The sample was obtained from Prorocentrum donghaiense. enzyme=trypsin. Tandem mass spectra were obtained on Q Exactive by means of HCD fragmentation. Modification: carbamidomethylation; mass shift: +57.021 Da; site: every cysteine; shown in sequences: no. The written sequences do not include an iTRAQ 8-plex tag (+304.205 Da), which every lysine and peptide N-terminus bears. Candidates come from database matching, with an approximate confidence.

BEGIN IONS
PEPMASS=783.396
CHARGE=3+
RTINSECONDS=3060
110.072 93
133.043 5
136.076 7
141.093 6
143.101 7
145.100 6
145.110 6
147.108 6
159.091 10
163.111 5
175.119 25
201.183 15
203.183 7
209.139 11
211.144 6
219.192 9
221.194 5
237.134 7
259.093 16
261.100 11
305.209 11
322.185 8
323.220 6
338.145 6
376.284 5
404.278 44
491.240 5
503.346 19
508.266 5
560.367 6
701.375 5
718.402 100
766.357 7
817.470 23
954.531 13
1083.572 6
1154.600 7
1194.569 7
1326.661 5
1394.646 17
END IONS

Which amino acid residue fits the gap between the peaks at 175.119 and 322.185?
The peaks are 147.066 apart, matching phenylalanine (F) with residue mass 147.068.

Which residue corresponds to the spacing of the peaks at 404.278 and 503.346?
Difference 99.068, in line with valine (V) (residue mass 99.068).

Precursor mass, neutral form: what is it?
2347.166 Da, which is the difference m/z − 1.00728 multiplied by 3.

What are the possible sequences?
VVGCSGGTGDAEHVPLWFR
ID confidence: confident
Close rivals: nothing close

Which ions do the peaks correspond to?
110.072: immonium H, 133.043: immonium C(cam), 159.091: immonium W, 175.119: y1, 209.139: int. HV-CO, 211.144: int. PL, 237.134: int. HV, 305.209: tag ion, 322.185: y2, 338.145: int. AEH, 376.284: a1, 404.278: b1, 491.240: y3-NH3, 503.346: b2, 508.266: y3, 560.367: b3, 701.375: y5-NH3, 718.402: y5, 766.357: b13++, 817.470: y6, 954.531: y7, 1083.572: y8, 1154.600: y9, 1194.569: b10, 1326.661: y11, 1394.646: b12

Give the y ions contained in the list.
y1, y2, y3, y5, y6, y7, y8, y9 and y11.

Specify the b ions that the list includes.
b1, b2, b3, b10, b12 and b13.

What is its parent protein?
Cytochrome c oxidase subunit 5B, mitochondrial (PCOR1329_LOCUS35788, A0ABN9T5J3, Prorocentrum cordatum), residues 157 to 175 (shared; other genes: 1).

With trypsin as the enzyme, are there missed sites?
Missed sites: 0.